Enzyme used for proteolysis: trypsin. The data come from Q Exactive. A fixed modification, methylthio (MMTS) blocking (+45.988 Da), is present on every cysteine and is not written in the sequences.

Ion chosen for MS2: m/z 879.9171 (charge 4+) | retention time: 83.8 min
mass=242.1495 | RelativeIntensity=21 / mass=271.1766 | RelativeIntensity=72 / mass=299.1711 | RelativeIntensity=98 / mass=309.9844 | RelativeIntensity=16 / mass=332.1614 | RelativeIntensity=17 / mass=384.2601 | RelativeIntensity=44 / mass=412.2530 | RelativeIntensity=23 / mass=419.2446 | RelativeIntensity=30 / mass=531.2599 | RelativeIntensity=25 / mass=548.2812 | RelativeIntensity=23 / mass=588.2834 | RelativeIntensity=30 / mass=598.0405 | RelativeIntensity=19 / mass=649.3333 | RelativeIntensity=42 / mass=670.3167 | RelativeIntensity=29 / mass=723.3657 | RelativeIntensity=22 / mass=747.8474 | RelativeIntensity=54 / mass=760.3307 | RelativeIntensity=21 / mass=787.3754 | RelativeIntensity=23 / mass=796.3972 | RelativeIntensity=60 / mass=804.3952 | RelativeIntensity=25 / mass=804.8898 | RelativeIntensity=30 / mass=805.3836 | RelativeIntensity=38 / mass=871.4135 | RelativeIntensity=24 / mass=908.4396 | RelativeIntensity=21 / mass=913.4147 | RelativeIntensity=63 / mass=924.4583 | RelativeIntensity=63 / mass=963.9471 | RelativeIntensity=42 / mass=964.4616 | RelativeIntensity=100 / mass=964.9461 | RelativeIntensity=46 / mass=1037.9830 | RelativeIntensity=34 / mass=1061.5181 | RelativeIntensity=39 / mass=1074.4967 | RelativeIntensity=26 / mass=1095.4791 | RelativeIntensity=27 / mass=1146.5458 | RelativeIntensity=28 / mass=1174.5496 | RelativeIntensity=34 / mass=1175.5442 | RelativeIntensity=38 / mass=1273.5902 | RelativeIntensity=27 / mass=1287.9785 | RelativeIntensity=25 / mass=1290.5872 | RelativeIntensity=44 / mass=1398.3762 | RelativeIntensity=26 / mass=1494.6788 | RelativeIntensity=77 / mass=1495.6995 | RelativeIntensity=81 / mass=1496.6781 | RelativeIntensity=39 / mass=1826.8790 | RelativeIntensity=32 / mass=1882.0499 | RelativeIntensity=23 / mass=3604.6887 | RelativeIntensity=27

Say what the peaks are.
{"419.24": "y3", "548.28": "y4", "649.33": "y5", "796.40": "y6", "924.46": "y7", "1061.52": "y8", "531.26": "y8^2", "1175.54": "y9", "588.28": "y9^2", "1290.59": "y10", "1494.68": "y12", "747.85": "y12^2", "804.40": "y13^2", "913.41": "y15^2", "963.95": "y16^2", "1495.70": "y25^2", "299.17": "b4", "412.25": "b5", "787.38": "b15-17^2", "271.18": "a4", "384.26": "a5", "242.15": "int. IGA", "332.16": "int. SML", "804.89": "y13^2 iso1"}

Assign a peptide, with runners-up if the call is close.
GIGAIDTNKDWSANFTSMLGFDNHQFTELMR
Confidence: 99%

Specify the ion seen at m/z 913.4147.
The m/z 913.4147 peak is y15^2, meaning the last 15 residues (SMLGFDNHQFTELMR), charge 2+.

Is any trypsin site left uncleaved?
Yes; the enzyme missed 1, after K9.

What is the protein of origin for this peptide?
Citrate synthase (LOC103505689, A0A1S3CUV0), residues 226 to 256 (not unique: other genes encoding it, 1).

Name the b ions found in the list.
b4 and b5.